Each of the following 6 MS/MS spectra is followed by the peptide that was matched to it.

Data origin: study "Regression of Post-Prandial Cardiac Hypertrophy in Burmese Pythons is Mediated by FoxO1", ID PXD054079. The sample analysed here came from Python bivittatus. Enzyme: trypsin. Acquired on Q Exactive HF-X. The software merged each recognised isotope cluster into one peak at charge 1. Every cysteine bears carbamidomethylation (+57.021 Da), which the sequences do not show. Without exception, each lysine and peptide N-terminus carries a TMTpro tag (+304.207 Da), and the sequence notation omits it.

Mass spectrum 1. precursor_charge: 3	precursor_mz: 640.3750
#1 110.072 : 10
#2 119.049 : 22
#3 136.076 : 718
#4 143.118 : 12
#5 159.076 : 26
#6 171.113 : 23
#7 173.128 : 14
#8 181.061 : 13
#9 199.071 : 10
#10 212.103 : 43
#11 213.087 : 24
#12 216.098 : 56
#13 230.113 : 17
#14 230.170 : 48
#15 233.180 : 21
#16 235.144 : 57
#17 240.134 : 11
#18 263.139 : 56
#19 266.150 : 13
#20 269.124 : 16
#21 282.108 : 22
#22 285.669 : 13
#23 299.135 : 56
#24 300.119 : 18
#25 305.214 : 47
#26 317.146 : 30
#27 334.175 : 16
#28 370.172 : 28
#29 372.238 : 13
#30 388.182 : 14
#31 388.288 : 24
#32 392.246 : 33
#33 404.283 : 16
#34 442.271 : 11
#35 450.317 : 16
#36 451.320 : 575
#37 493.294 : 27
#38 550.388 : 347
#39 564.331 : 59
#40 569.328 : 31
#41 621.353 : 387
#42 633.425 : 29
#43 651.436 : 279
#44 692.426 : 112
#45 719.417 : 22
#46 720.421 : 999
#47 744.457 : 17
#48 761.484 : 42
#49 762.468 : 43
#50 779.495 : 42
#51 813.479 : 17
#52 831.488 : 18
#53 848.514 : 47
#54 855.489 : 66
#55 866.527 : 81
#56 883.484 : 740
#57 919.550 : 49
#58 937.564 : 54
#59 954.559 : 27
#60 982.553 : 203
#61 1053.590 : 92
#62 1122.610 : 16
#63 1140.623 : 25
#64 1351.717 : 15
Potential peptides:
1. STAGVYVASQTVK, 0.99
Bond coverage: 12 of 12 | Organism: Python bivittatus
Assigned peaks:
y1 +K	451.320
y2 +V	550.388
y3 +T	651.436
y4 +Q	779.495
y5 +S	866.527
y6 +A	937.564
b1 +S	392.246
b2 +T	493.294
b3 +A	564.331
b4 +G	621.353
b5 +V	720.421
b6 +Y	883.484
b7 +V	982.553
b8 +A	1053.590
b9 +S	1140.623
y3-H2O	633.425
y4-H2O	761.484
y4-NH3	762.468
y5-H2O	848.514
y6-H2O	919.550
b9-H2O	1122.610
b11-H2O	1351.717
a5	692.426
a6	855.489
a7	954.559
internal VA-CO	143.118
internal AS	159.076
internal VA	171.113
internal QT-H2O	212.103
internal SQ	216.098
internal QT	230.113
internal VY-CO	235.144
internal VY	263.139
internal SQT-H2O	299.135
internal SQT	317.146
internal YVA	334.175
internal ASQT	388.182
immonium Y	136.076
tag ion	305.214

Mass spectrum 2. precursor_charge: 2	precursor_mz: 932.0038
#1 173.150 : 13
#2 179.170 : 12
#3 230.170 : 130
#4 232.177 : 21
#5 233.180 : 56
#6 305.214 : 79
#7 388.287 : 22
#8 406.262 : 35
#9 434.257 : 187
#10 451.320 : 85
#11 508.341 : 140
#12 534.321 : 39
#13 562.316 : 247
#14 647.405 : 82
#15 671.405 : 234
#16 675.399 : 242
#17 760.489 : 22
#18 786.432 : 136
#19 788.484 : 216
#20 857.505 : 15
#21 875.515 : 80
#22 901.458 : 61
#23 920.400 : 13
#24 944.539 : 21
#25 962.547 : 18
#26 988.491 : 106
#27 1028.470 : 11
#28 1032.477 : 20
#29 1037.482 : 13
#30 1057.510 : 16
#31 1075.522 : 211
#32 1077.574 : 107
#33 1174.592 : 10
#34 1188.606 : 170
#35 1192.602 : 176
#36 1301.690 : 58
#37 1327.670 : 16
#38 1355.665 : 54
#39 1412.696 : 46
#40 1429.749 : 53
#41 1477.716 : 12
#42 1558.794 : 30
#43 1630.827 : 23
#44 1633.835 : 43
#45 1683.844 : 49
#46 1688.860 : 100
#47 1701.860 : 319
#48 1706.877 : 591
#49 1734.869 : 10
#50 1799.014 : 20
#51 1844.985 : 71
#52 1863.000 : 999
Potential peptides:
1. EQILSSDDYGK, 0.99
Bond coverage: 10 of 10 | Organism: Python bivittatus
Assigned peaks:
y1 +K	451.320
y2 +G	508.341
y3 +Y	671.405
y4 +D	786.432
y5 +D	901.458
y6 +S	988.491
y7 +S	1075.522
y8 +L	1188.606
y9 +I	1301.690
y10 +Q	1429.749
b1 +E	434.257
b2 +Q	562.316
b3 +I	675.399
b4 +L	788.484
b5 +S	875.515
b6 +S	962.547
b7 +D	1077.574
b8 +D	1192.602
b9 +Y	1355.665
b10 +G	1412.696
y7-H2O	1057.510
b5-H2O	857.505
b6-H2O	944.539
b8-H2O	1174.592
a1	406.262
a2	534.321
a3	647.405
a4	760.489
a9	1327.670
prec	1863.000
tag ion	305.214

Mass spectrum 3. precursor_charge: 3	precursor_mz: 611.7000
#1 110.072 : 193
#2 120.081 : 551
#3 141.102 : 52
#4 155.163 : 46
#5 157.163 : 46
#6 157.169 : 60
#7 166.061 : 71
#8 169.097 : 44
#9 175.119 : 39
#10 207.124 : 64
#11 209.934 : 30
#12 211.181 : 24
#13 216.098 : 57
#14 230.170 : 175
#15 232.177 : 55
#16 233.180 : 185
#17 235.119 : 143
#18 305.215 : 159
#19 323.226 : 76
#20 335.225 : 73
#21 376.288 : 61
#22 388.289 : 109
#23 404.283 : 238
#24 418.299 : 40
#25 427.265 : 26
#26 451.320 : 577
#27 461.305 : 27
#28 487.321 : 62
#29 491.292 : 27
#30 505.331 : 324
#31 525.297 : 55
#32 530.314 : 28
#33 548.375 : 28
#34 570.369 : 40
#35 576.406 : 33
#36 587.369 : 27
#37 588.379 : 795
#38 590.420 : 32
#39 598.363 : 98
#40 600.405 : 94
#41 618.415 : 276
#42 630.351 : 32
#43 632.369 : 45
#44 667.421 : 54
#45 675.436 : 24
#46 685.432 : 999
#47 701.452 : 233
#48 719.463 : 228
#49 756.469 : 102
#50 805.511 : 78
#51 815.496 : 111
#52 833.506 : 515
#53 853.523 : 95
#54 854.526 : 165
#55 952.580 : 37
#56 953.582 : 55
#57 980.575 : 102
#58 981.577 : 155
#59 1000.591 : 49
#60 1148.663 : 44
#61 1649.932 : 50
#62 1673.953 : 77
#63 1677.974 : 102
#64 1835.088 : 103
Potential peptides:
1. VTITNFPAPHK, 0.99
Bond coverage: 10 of 10 | Organism: Python bivittatus
Assigned peaks:
y1 +K	451.320
y2 +H	588.379
y3 +P	685.432
y4 +A	756.469
y5 +P	853.523
y5^2+	427.265
y6 +F	1000.591
b1 +V	404.283
b2 +T	505.331
b3 +I	618.415
b4 +T	719.463
b5 +N	833.506
b6 +F	980.575
b8 +PA	1148.663
y2-H2O	570.369
y3-H2O	667.421
b2-H2O	487.321
b3-H2O	600.405
b4-H2O	701.452
b5-H2O	815.496
a1	376.288
a3	590.420
a5	805.511
a6	952.580
internal PA-CO	141.102
internal PA	169.097
internal PH-CO	207.124
internal TN	216.098
internal PH	235.119
immonium H	110.072
immonium F	120.081
tag ion	305.215

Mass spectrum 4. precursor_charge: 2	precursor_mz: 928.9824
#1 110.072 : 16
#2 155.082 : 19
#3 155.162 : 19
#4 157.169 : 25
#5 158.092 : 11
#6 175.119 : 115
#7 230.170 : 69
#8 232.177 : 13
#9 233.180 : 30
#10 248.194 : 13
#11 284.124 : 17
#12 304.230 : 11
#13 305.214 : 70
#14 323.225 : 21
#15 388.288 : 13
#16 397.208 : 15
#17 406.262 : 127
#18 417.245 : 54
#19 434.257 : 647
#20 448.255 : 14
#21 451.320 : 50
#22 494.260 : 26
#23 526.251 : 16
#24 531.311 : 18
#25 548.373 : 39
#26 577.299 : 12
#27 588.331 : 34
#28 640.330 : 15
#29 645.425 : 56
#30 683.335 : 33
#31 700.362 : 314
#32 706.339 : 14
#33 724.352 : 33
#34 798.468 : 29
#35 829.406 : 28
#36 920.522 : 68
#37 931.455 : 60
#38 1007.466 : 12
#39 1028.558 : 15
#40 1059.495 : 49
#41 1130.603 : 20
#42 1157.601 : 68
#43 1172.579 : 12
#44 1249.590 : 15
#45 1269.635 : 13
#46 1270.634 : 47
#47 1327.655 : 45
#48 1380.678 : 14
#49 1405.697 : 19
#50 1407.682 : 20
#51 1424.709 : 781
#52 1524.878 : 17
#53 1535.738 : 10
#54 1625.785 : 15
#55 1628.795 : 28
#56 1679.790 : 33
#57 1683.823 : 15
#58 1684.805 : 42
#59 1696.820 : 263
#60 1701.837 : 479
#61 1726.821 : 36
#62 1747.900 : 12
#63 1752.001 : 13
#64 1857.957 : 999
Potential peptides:
1. EPGPLETEPGELER, 0.99
Bond coverage: 9 of 13 | Organism: Python bivittatus
Assigned peaks:
y1 +R	175.119
y3 +LE	417.245
y6 +PGE	700.362
y7 +E	829.406
y9 +ET	1059.495
y10 +L	1172.579
y11 +P	1269.635
b1 +E	434.257
b2 +P	531.311
b3 +G	588.331
b5 +PL	798.468
b7 +ET	1028.558
b8 +E	1157.601
y1-NH3	158.092
y6-NH3	683.335
y13-H2O	1405.697
a1	406.262
internal EPG	284.124
internal GPLE	397.208
internal PGPLE	494.260
internal PGELE	526.251
tag ion	305.214

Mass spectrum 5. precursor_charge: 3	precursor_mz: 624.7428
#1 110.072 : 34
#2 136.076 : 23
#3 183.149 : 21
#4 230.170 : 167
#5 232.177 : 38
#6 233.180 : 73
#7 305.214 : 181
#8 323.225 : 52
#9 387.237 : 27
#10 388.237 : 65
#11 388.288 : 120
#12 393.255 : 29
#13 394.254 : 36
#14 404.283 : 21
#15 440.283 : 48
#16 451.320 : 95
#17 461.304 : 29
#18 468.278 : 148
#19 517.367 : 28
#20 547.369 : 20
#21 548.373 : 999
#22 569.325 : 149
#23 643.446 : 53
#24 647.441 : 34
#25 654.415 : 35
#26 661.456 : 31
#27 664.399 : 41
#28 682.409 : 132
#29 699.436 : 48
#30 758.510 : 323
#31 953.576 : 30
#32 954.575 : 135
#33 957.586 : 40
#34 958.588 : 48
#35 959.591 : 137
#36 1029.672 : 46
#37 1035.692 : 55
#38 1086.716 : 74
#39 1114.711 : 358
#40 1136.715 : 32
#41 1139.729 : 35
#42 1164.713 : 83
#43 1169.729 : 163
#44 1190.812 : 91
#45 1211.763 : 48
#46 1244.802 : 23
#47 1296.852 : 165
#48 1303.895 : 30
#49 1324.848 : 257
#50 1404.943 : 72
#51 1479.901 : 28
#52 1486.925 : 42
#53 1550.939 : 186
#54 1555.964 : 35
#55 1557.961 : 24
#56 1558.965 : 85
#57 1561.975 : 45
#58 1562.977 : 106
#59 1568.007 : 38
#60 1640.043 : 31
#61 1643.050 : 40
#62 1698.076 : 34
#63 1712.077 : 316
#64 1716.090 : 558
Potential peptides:
1. YTIKPIPK, 0.99
Bond coverage: 7 of 7 | Organism: Python bivittatus
Assigned peaks:
y1 +K	451.320
y2 +P	548.373
y3 +I	661.456
y4 +P	758.510
y5 +K	1190.812
y6 +I	1303.895
y7 +T	1404.943
b1 +Y	468.278
b2 +T	569.325
b3 +I	682.409
b4 +K	1114.711
b5 +P	1211.763
b6 +I	1324.848
y3-H2O	643.446
b3-H2O	664.399
a1	440.283
a3	654.415
a4	1086.716
a6	1296.852
internal TIK	647.441
immonium Y	136.076
tag ion	305.214

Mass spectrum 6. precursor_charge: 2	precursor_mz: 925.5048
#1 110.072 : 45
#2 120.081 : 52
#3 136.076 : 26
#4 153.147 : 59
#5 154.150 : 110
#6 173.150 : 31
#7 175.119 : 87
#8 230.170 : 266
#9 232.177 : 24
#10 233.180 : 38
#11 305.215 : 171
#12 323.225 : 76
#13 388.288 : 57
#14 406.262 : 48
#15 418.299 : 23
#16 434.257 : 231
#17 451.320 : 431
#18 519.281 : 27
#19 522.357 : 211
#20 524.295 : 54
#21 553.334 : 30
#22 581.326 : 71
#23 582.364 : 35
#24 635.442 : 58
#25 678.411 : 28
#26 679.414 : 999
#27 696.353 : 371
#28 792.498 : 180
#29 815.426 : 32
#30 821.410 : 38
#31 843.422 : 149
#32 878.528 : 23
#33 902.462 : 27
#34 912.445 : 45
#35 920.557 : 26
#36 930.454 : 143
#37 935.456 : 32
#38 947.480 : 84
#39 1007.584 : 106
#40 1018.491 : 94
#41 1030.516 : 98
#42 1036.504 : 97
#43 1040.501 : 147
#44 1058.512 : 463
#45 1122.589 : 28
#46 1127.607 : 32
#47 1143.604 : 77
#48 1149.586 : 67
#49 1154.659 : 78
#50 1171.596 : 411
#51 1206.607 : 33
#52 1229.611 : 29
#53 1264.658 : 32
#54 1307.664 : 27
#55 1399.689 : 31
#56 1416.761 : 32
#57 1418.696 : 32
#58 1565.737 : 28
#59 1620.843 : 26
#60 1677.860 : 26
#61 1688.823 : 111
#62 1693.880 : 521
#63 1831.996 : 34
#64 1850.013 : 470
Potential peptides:
1. EFDFSQLPMK, 0.99
Bond coverage: 9 of 9 | Organism: Python bivittatus
Assigned peaks:
y1 +K	451.320
y2 +M	582.364
y3 +P	679.414
y4 +L	792.498
y5 +Q	920.557
y6 +S	1007.584
y7 +F	1154.659
y9 +FD	1416.761
b1 +E	434.257
b2 +F	581.326
b3 +D	696.353
b4 +F	843.422
b5 +S	930.454
b6 +Q	1058.512
b7 +L	1171.596
b9 +PM	1399.689
b5-H2O	912.445
b6-H2O	1040.501
a1	406.262
a2	553.334
a4	815.426
a5	902.462
a6	1030.516
a7	1143.604
prec	1850.013
immonium F	120.081
tag ion	305.215